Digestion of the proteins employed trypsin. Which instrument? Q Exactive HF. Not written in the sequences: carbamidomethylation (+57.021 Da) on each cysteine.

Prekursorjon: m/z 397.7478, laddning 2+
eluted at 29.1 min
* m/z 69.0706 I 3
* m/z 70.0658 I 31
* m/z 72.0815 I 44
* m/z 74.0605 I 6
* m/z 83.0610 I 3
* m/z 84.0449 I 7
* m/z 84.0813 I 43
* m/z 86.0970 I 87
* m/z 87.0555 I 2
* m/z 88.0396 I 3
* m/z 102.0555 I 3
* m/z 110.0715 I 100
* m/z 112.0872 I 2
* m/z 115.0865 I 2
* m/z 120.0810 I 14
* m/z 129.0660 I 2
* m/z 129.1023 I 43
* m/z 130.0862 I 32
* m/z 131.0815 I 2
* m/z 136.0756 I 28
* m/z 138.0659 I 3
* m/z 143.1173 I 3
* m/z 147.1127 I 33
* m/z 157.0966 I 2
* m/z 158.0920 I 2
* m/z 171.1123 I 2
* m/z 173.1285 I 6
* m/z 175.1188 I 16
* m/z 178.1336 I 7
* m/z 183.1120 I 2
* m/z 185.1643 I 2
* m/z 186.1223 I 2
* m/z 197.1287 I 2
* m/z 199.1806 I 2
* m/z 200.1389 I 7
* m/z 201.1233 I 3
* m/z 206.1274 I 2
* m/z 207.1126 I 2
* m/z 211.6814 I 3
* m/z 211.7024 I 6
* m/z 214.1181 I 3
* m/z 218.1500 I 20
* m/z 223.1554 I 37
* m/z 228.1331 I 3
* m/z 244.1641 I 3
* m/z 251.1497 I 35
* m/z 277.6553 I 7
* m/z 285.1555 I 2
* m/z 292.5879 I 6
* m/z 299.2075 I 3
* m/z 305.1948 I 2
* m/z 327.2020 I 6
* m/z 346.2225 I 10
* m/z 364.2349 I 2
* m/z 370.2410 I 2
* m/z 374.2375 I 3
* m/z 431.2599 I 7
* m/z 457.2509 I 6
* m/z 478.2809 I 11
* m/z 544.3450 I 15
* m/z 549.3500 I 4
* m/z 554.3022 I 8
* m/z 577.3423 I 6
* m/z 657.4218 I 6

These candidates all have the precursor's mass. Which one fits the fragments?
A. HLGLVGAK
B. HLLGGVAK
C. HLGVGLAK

Answer: B, HLLGGVAK.

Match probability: 99%
Ions assigned:
72.0815: V immonium
84.0813: K-NH3 immonium
86.0970: L/I immonium
110.0715: H immonium
129.1023: y1-H2O
130.0862: y1-NH3
143.1173: int LG-CO
147.1127: y1
157.0966: int GV
171.1123: int LG
200.1389: y2-H2O
201.1233: y2-NH3
214.1181: int GGV
218.1500: y2
223.1554: a2
228.1331: int LGG
251.1497: b2
285.1555: int GGVA
299.2075: y3-H2O
327.2020: int LGGV
346.2225: b3-H2O
364.2349: b3
374.2375: y4
431.2599: y5
478.2809: b5
544.3450: y6
549.3500: a6
577.3423: b6
657.4218: y7